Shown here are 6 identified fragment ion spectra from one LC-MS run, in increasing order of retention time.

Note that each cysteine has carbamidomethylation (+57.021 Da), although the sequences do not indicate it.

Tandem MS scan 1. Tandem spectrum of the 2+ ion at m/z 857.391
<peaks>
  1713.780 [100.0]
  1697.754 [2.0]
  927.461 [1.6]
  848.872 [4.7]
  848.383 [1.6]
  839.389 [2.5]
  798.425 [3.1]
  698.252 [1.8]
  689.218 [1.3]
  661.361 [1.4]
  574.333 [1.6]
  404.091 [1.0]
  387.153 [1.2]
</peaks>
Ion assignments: 574.333 -> y5; 661.361 -> y6; 798.425 -> y7; 927.461 -> y8; 387.153 -> b3; 848.383 -> precursor-H2O++; 848.872 -> precursor-NH3++; 1713.780 -> precursor
Suggested sequence: (ac)-SEQNNTAEHSTGQLR, 0.90
Mods: acetylation on the N-terminus | Intensity explained: 93% | Taxon: Caulobacter vibrioides

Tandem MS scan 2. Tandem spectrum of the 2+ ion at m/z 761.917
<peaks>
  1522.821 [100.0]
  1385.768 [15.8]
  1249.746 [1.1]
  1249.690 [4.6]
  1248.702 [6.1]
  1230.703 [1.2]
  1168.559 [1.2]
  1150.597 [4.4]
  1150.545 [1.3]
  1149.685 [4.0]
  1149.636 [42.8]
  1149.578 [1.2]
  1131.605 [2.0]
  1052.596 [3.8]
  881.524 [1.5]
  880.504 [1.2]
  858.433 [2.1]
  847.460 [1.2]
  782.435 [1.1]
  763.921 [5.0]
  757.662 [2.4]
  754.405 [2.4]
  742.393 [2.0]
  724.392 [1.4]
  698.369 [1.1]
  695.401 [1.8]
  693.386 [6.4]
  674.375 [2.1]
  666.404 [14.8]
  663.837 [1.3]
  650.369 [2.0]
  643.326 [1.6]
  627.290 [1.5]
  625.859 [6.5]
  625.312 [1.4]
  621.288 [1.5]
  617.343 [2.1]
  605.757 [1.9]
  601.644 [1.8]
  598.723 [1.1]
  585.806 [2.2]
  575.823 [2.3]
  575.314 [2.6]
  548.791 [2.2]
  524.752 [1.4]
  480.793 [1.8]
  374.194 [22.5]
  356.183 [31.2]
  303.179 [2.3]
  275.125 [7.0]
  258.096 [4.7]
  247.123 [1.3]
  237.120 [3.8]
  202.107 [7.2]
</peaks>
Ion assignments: 303.179 -> y2; 666.404 -> y5; 880.504 -> y7; 1052.596 -> y9; 1149.636 -> y10; 575.314 -> y10++; 1248.702 -> y11; 1385.768 -> y12; 693.386 -> y12++; 275.125 -> b2; 374.194 -> b3; 643.326 -> b6; 742.393 -> b7; 1230.703 -> y11-H2O; 356.183 -> b3-H2O; 625.312 -> b6-H2O; 724.392 -> b7-H2O; 1522.821 -> precursor
Suggested sequence: HHVPATVDHIIQR, 0.99
Mods: none | Intensity explained: 75% | Taxon: Caulobacter vibrioides

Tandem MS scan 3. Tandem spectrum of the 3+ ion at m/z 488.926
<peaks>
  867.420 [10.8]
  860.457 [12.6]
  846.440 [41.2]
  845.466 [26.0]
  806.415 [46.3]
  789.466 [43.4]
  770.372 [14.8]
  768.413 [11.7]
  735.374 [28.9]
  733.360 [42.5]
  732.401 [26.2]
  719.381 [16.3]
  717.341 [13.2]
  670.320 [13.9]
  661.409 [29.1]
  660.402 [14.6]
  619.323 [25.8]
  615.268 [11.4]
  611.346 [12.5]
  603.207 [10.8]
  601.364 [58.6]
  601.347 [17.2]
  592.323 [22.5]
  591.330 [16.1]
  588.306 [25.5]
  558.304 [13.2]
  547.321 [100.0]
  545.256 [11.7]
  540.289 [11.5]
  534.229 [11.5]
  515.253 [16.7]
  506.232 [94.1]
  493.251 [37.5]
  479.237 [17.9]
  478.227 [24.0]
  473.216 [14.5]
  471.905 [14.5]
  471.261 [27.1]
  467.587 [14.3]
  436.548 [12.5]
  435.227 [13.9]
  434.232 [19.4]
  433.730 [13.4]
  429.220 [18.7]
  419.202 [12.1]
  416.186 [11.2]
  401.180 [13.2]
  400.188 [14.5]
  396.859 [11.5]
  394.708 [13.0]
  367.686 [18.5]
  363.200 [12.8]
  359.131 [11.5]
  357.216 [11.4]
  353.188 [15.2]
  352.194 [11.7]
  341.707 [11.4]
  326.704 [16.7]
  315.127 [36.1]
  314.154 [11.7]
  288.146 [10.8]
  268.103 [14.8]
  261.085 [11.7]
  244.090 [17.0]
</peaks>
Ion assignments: 601.364 -> y5; 732.401 -> y6; 846.440 -> y7; 506.232 -> b4; 619.323 -> b5; 733.360 -> b6; 357.216 -> y3-NH3; 471.261 -> y4-NH3; 540.289 -> y9-NH3++; 473.216 -> internal NMLN
Suggested sequence: (pyro)-QKEHLNMLNNLK, 0.90
Mods: cyclisation to pyroglutamate on the N-terminus | Intensity explained: 26% | Taxon: Caulobacter vibrioides
Probable co-eluting peptide: DAGAIIASTR [z=2] - 244.090 -> b3; 315.127 -> b4; 363.200 -> y3; 434.232 -> y4; 547.321 -> y5; 660.402 -> y6

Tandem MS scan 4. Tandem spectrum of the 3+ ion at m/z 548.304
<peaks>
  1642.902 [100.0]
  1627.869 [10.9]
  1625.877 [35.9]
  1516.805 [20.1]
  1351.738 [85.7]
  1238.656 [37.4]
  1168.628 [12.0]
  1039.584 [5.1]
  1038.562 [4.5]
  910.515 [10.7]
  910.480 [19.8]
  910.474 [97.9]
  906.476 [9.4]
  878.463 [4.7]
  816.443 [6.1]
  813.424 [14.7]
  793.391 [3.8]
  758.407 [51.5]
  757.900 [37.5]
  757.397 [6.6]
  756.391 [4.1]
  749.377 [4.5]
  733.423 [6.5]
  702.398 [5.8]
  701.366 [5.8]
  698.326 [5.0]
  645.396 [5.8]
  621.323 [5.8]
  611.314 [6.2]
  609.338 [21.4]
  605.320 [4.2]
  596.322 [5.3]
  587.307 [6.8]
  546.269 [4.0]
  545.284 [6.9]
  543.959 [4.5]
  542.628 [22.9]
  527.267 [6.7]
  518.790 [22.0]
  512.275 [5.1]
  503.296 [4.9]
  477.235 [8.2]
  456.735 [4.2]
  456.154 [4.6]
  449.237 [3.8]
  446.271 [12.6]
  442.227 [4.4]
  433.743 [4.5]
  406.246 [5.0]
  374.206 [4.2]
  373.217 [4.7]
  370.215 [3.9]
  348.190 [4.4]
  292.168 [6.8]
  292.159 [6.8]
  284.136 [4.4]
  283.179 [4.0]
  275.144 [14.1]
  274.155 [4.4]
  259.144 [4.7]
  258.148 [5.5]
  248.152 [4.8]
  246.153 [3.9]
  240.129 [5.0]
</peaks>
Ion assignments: 446.271 -> y4; 609.338 -> y5; 756.391 -> y6; 813.424 -> y7; 910.480 -> y8; 1038.562 -> y9; 1238.656 -> y11; 1351.738 -> y12; 757.900 -> y13++; 292.168 -> b2; 605.320 -> b5; 733.423 -> b6; 611.314 -> y11-NH3++; 749.377 -> y13-NH3++; 274.155 -> b2-H2O; 275.144 -> b2-NH3; 542.628 -> precursor-NH3+++; 1642.902 -> precursor; 348.190 -> internal YLA; 477.235 -> internal YLAE; 758.407 -> y13++ isotope
Suggested sequence: KYLAEKPGFYSAIR, 0.99
Mods: none | Intensity explained: 54% | Taxon: Caulobacter vibrioides

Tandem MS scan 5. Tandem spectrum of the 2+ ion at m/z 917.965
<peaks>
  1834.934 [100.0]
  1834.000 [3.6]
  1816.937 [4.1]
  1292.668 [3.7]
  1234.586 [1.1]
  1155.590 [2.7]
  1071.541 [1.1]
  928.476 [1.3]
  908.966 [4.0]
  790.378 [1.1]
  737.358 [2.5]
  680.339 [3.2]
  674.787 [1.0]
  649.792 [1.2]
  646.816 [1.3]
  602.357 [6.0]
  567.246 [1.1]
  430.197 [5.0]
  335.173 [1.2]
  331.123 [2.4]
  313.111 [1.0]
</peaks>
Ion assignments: 602.357 -> y6; 928.476 -> y8; 1155.590 -> y11; 1292.668 -> y12; 331.123 -> b3; 430.197 -> b4; 680.339 -> b6; 737.358 -> b7; 313.111 -> b3-H2O; 908.966 -> precursor-H2O++; 1834.934 -> precursor
Suggested sequence: NSEVIHGGLYYPTGSLK, 0.90
Mods: none | Intensity explained: 89% | Taxon: Caulobacter vibrioides

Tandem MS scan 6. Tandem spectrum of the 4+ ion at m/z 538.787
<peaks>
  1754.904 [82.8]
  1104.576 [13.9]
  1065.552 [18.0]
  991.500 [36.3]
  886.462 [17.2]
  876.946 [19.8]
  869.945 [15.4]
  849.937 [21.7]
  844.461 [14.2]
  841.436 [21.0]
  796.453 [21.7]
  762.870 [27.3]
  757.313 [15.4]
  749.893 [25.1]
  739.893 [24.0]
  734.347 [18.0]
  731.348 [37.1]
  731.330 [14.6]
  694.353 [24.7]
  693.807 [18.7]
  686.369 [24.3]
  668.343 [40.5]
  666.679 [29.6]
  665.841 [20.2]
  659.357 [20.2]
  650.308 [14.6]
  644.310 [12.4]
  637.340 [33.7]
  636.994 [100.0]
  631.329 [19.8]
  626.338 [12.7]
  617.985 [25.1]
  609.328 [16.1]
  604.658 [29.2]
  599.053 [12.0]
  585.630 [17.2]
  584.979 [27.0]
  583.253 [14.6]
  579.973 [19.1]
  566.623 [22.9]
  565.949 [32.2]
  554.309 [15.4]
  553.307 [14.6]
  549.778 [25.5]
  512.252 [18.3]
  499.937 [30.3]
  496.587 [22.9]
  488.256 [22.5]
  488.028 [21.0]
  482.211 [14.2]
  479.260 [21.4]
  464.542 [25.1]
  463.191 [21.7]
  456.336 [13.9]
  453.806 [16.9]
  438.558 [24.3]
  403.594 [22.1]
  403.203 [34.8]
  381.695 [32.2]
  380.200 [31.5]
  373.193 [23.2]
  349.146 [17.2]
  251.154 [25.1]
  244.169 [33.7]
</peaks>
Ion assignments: 244.169 -> y2; 609.328 -> y5; 553.307 -> b6; 668.343 -> b7; 403.203 -> b8++; 1065.552 -> b10; 636.994 -> b17+++
Suggested sequence: GVGPNKDHIFLHLDHLDPK, 0.90
Mods: none | Intensity explained: 17% | Taxon: Caulobacter vibrioides

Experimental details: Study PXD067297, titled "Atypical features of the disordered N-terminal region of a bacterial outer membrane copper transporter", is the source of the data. Source species: Caulobacter vibrioides NA1000. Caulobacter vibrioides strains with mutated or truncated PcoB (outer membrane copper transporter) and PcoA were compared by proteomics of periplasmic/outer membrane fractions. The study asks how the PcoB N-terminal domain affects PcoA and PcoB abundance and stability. Protease used: trypsin. Instrument used: timsTOF Pro.